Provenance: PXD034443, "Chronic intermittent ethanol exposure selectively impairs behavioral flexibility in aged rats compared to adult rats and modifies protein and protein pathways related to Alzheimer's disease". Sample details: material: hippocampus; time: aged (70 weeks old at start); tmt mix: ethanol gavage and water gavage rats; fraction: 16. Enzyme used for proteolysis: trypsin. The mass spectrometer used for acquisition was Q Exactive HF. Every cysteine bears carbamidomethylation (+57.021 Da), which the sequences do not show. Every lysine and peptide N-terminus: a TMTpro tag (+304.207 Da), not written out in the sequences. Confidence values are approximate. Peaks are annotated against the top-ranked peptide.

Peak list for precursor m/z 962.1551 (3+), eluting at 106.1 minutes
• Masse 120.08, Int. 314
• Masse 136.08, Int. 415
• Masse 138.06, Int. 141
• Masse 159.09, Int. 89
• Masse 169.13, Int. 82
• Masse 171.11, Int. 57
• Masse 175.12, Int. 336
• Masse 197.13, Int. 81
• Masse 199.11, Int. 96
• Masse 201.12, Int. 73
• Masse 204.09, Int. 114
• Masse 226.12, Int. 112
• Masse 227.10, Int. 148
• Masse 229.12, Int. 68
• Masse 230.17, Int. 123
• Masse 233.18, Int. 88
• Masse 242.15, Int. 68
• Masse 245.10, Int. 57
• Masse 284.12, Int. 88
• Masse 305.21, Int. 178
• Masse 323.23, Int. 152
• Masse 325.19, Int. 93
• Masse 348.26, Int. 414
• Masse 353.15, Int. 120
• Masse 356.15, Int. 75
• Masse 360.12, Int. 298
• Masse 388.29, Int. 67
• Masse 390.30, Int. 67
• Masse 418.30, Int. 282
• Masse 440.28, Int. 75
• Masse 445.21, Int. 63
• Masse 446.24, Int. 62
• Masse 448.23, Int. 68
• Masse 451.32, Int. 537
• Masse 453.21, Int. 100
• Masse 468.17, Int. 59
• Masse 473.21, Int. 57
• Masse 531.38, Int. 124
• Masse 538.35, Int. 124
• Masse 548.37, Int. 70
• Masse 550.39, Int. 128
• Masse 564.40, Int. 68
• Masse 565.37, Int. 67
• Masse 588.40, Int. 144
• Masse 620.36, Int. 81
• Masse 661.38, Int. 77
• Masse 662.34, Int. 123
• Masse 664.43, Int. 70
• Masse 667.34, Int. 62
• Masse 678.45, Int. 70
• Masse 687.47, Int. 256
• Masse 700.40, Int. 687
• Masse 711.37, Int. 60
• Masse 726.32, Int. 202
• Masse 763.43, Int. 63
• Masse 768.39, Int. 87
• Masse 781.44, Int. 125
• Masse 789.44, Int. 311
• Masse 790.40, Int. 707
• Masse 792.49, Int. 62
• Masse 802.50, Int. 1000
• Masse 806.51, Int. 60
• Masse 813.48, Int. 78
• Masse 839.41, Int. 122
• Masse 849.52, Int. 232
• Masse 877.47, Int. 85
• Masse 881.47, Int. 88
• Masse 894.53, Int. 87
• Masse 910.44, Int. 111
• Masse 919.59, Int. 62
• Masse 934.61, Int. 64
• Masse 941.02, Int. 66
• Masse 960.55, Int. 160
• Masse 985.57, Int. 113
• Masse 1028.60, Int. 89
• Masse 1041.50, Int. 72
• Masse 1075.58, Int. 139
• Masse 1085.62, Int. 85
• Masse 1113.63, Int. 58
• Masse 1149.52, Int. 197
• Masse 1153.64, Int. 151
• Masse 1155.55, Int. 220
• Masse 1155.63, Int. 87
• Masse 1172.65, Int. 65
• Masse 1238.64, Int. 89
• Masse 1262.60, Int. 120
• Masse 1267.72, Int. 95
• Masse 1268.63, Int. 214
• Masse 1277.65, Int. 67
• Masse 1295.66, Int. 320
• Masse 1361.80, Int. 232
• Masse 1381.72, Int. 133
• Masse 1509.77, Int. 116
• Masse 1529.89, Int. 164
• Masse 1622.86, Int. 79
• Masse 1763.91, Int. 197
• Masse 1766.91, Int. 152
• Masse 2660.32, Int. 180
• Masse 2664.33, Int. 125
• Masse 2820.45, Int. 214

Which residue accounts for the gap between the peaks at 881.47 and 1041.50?
Delta = 160.03; match: cysteine (C) with carbamidomethylation (residue mass 160.03).

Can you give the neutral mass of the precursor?
The neutral mass is 2883.443 Da, from (m/z − 1.00728) × 3.

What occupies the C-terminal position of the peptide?
Arginine, R.

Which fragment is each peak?
immonium Y (136.08) | y1 (175.12) | cleaved tag (305.21) | internal PM[Oxidation]D (360.12) | y3 (453.21) | internal PM[Oxidation]DI (473.21) | b3 (662.34) | y5 (667.34) | y6 (768.39) | b4 (790.40) | y7 (881.47) | y8 (1041.50) | b7 (1149.52) | y9 (1155.55) | b8 (1262.60) | y10 (1268.63) | y11 (1381.72) | y12 (1509.77) | y13 (1622.86)

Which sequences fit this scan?
QNDQPM[Oxidation]DILQIINCLTTIYDR
ID confidence: 0.99

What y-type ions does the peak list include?
y1, y3, y5, y6, y7, y8, y9, y10, y11, y12 and y13.

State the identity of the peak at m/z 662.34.
What appears at m/z 662.34 is b3, namely the first 3 residues (QND), charge 1+.

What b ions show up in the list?
b3, b4, b7 and b8.